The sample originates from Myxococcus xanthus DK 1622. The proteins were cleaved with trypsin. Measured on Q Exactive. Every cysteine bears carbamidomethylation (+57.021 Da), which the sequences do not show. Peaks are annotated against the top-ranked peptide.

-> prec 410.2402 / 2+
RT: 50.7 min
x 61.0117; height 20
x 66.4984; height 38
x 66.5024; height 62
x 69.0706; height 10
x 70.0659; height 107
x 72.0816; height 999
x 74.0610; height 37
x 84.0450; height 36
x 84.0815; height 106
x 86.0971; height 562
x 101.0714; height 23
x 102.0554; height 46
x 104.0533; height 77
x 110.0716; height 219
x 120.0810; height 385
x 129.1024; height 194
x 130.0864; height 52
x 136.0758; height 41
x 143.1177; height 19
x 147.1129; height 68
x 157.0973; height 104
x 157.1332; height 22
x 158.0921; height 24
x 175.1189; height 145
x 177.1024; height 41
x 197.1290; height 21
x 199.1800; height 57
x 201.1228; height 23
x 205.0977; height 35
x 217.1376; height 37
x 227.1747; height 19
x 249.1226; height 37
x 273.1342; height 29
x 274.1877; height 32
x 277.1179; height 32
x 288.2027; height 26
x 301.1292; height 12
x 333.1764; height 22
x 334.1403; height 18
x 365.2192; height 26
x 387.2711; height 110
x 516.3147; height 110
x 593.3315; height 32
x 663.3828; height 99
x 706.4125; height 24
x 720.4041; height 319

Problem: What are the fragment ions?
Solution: 175.1189 = y1 +R, 274.1877 = y2 +V, 387.2711 = y3 +L, 516.3147 = y4 +E, 663.3828 = y5 +F, 720.4041 = y6 +G, 157.0973 = b2 +VG, 158.0921 = y1-NH3, 129.1024 = a2, 177.1024 = int(GF-CO), 205.0977 = int(GF), 249.1226 = int(FE-CO), 277.1179 = int(FE), 334.1403 = int(GFE), 72.0816 = imm V, 84.0450 = imm E-H2O, 86.0971 = imm L/I, 102.0554 = imm E, 120.0810 = imm F

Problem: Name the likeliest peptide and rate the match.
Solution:
- VGFELVR (confidence 99%)

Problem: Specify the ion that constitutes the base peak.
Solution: m/z 72.0816 is labelled imm V, which refers to the immonium ion of valine.

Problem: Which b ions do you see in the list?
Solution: b2.

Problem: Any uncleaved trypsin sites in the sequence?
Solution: No missed sites.

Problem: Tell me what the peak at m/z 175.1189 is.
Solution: The peak at m/z 175.1189 belongs to y1, i.e. the last residue (R), charge 1+.